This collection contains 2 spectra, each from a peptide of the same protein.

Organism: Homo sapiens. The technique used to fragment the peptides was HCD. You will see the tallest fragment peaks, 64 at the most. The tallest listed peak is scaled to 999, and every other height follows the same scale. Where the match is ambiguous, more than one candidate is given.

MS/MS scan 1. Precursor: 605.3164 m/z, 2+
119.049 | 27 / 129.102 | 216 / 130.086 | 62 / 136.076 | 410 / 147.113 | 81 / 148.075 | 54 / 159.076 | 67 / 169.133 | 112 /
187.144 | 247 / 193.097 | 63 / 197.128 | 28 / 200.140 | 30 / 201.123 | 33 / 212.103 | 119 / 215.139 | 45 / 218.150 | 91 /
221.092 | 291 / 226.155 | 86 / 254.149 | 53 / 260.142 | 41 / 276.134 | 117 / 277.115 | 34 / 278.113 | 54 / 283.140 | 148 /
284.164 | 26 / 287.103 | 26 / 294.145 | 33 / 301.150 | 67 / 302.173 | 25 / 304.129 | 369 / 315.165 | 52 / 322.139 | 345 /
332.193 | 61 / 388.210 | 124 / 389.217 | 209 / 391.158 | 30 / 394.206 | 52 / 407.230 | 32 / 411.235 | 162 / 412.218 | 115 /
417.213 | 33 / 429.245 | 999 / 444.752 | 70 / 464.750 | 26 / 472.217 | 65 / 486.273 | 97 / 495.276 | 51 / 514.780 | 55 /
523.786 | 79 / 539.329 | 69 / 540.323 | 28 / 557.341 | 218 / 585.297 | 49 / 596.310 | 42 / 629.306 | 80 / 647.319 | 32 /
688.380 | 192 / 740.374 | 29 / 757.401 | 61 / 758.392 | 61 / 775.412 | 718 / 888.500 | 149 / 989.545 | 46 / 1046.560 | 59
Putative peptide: YGTISMKPNAK
Probability correct: 99%
Peak assignments:
119.049 | 27 [none] / 129.102 | 216 [y1-H2O] / 130.086 | 62 [y1-NH3] / 136.076 | 410 [Y immonium] / 147.113 | 81 [y1] / 148.075 | 54 [none] / 159.076 | 67 [int GT] / 169.133 | 112 [none] /
187.144 | 247 [int TI-CO] / 193.097 | 63 [a2] / 197.128 | 28 [int TI-H2O] / 200.140 | 30 [y2-H2O] / 201.123 | 33 [y2-NH3] / 212.103 | 119 [int PN] / 215.139 | 45 [int TI] / 218.150 | 91 [y2] /
221.092 | 291 [b2] / 226.155 | 86 [int KP] / 254.149 | 53 [none] / 260.142 | 41 [int MK] / 276.134 | 117 [none] / 277.115 | 34 [none] / 278.113 | 54 [none] / 283.140 | 148 [int PNA] /
284.164 | 26 [none] / 287.103 | 26 [none] / 294.145 | 33 [a3] / 301.150 | 67 [none] / 302.173 | 25 [int TIS] / 304.129 | 369 [b3-H2O] / 315.165 | 52 [y3-NH3] / 322.139 | 345 [b3] /
332.193 | 61 [y3] / 388.210 | 124 [y7^2] / 389.217 | 209 [none] / 391.158 | 30 [none] / 394.206 | 52 [none] / 407.230 | 32 [none] / 411.235 | 162 [y4-H2O] / 412.218 | 115 [y4-NH3] /
417.213 | 33 [b4-H2O] / 429.245 | 999 [y4] / 444.752 | 70 [y8^2] / 464.750 | 26 [none] / 472.217 | 65 [none] / 486.273 | 97 [y9-H2O^2] / 495.276 | 51 [y9^2] / 514.780 | 55 [y10-H2O^2] /
523.786 | 79 [y10^2] / 539.329 | 69 [none] / 540.323 | 28 [none] / 557.341 | 218 [y5] / 585.297 | 49 [none] / 596.310 | 42 [precursor-H2O^2] / 629.306 | 80 [none] / 647.319 | 32 [none] /
688.380 | 192 [y6] / 740.374 | 29 [none] / 757.401 | 61 [y7-H2O] / 758.392 | 61 [y7-NH3] / 775.412 | 718 [y7] / 888.500 | 149 [y8] / 989.545 | 46 [y9] / 1046.560 | 59 [y10]

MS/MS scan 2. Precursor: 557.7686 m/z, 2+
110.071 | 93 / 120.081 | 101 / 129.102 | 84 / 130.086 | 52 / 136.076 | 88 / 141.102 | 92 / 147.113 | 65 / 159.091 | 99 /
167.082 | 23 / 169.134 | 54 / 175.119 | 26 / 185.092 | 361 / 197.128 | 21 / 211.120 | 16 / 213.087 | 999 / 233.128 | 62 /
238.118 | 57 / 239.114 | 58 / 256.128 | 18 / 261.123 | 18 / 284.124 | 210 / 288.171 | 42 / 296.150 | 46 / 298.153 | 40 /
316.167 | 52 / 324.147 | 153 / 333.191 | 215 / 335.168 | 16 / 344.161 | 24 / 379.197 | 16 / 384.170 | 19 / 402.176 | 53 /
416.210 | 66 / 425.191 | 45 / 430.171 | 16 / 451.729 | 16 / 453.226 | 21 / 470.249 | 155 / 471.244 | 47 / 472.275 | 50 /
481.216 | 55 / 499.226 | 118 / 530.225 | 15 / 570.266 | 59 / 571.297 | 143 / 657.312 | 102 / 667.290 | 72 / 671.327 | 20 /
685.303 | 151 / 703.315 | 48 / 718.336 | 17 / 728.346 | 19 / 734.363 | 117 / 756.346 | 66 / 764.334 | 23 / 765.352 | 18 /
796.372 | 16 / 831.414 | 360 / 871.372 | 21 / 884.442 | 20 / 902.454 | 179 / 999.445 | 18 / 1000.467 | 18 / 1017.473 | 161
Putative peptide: PDAPYTHWK
Probability correct: 99%
Peak assignments:
110.071 | 93 [H immonium] / 120.081 | 101 [none] / 129.102 | 84 [y1-H2O] / 130.086 | 52 [y1-NH3] / 136.076 | 88 [Y immonium] / 141.102 | 92 [none] / 147.113 | 65 [y1] / 159.091 | 99 [W immonium] /
167.082 | 23 [none] / 169.134 | 54 [none] / 175.119 | 26 [none] / 185.092 | 361 [a2] / 197.128 | 21 [none] / 211.120 | 16 [int TH-CO] / 213.087 | 999 [b2] / 233.128 | 62 [int PY-CO] /
238.118 | 57 [none] / 239.114 | 58 [int TH] / 256.128 | 18 [a3] / 261.123 | 18 [int PY] / 284.124 | 210 [b3] / 288.171 | 42 [none] / 296.150 | 46 [int HW-CO] / 298.153 | 40 [none] /
316.167 | 52 [y2-NH3] / 324.147 | 153 [int HW] / 333.191 | 215 [y2] / 335.168 | 16 [none] / 344.161 | 24 [none] / 379.197 | 16 [none] / 384.170 | 19 [none] / 402.176 | 53 [int YTH] /
416.210 | 66 [y6^2] / 425.191 | 45 [int THW] / 430.171 | 16 [none] / 451.729 | 16 [y7^2] / 453.226 | 21 [y3-NH3] / 470.249 | 155 [y3] / 471.244 | 47 [none] / 472.275 | 50 [none] /
481.216 | 55 [none] / 499.226 | 118 [int PYTH] / 530.225 | 15 [none] / 570.266 | 59 [none] / 571.297 | 143 [y4] / 657.312 | 102 [none] / 667.290 | 72 [none] / 671.327 | 20 [none] /
685.303 | 151 [int PYTHW] / 703.315 | 48 [none] / 718.336 | 17 [none] / 728.346 | 19 [none] / 734.363 | 117 [y5] / 756.346 | 66 [none] / 764.334 | 23 [b7-H2O] / 765.352 | 18 [none] /
796.372 | 16 [none] / 831.414 | 360 [y6] / 871.372 | 21 [none] / 884.442 | 20 [y7-H2O] / 902.454 | 179 [y7] / 999.445 | 18 [none] / 1000.467 | 18 [none] / 1017.473 | 161 [y8]

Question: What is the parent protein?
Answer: Protein arginine N-methyltransferase 8 (PRMT8, Q9NR22).

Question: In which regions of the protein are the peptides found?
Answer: PDAPYTHWK (328-336), YGTISMKPNAK (355-365).

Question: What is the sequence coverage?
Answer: 5% of the protein: 20 of 394 residues.